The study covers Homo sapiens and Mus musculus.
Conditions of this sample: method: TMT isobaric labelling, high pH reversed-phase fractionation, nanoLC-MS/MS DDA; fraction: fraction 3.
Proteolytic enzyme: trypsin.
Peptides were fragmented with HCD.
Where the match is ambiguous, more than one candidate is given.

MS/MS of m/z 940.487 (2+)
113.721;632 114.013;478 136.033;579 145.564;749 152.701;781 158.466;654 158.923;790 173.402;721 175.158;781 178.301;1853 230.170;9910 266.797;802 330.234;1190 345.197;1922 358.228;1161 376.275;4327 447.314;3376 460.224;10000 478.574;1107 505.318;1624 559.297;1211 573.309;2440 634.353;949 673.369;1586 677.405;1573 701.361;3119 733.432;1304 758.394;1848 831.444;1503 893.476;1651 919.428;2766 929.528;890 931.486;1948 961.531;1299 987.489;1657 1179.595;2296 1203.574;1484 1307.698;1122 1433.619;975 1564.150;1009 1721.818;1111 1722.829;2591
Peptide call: [+229.1629]-DDLQGTQSETEAK[+229.1629] (0.99)
Molecular formula: C72[13C]8H132N18[15N]2O31
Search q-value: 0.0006
From protein: Sarcolemmal membrane-associated protein (Slmap, Q3URD3)
Precursor neutral mass: 1878.959 Da
Ion assignments: 230.170 tag ion | 345.197 b1 | 376.275 y1 | 447.314 y2 | 460.224 b2 | 573.309 b3 | 673.369 a4 | 677.405 y4 | 701.361 b4 | 758.394 b5 | 893.476 y6 | 931.486 prec-H2O++ | 987.489 b7 | 1179.595 y9 | 1203.574 b9